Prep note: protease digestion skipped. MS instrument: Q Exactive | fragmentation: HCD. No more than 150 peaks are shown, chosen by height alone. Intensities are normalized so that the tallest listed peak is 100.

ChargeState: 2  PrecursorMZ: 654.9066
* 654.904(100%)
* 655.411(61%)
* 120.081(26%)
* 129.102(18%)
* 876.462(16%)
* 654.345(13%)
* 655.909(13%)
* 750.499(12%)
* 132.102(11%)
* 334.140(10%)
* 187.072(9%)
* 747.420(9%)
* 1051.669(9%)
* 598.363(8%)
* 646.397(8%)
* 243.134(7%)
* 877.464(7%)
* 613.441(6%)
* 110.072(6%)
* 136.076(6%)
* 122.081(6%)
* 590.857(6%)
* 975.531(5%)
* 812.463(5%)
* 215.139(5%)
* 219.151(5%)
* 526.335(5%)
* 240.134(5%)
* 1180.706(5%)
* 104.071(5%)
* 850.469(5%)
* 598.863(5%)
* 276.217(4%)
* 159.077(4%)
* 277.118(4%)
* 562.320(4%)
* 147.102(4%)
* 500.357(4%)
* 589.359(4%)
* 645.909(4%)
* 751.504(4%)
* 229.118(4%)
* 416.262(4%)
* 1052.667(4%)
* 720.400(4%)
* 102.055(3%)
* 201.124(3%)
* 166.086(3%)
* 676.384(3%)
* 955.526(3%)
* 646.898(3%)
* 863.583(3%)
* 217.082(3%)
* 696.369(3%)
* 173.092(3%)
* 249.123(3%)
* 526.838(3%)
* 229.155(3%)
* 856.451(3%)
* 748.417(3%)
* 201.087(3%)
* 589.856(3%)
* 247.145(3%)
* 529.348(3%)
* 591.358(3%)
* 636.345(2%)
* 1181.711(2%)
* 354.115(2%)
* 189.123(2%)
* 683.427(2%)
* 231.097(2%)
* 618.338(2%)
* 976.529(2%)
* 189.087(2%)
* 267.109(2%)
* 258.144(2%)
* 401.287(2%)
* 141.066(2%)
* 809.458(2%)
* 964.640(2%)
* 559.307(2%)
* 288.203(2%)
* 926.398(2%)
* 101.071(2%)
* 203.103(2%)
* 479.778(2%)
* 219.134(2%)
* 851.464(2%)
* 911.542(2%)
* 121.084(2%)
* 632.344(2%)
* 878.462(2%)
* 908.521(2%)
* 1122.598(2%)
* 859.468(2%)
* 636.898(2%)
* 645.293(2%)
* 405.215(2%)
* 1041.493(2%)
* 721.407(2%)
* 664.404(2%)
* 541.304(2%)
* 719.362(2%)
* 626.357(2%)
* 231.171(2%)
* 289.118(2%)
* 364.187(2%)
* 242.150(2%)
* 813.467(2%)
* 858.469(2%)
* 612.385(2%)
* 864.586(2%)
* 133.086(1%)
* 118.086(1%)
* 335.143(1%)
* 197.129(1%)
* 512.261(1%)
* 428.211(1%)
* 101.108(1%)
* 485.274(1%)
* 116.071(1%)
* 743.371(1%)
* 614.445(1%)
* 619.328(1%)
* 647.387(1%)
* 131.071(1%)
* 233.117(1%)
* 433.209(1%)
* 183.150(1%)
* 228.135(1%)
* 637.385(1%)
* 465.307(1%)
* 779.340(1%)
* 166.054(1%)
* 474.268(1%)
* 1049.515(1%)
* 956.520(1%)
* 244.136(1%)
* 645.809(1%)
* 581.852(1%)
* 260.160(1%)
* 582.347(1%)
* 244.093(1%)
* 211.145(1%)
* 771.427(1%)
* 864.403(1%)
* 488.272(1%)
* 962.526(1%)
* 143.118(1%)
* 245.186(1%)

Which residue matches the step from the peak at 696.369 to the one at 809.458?
Between the peaks lies a gap of 113.089, matching leucine or isoleucine (L/I), for which the residue mass is 113.084.

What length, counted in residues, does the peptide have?
Peptide length = 11 residues.

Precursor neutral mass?
1307.799 Da; that is (m/z − 1.00728) times 2.

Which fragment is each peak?
654.904,prec++
655.411,prec++ isotope
655.909,prec++ 2nd isotope
750.499,y6
132.102,y1
1051.669,y9
646.397,prec-NH3++
613.441,y5
110.072,Imm-H
590.857,y10++
526.335,y9++
240.134,b2-H2O
1180.706,y10
500.357,y4
589.359,b10++
751.504,y6 isotope
1052.667,y9 isotope
102.055,Imm-E
646.898,prec-NH3++ isotope
863.583,y7
696.369,b6
526.838,y9++ isotope
589.856,b10++ isotope
591.358,y10++ isotope
1181.711,y10 isotope
258.144,b2
401.287,y3
809.458,b7
964.640,y8
559.307,b5
288.203,y2
908.521,b8
541.304,b5-H2O
864.586,y7 isotope
428.211,b4-H2O
101.108,a1
614.445,y5 isotope
581.852,y10-H2O++

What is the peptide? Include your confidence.
- KESTLHLVLRL [99%]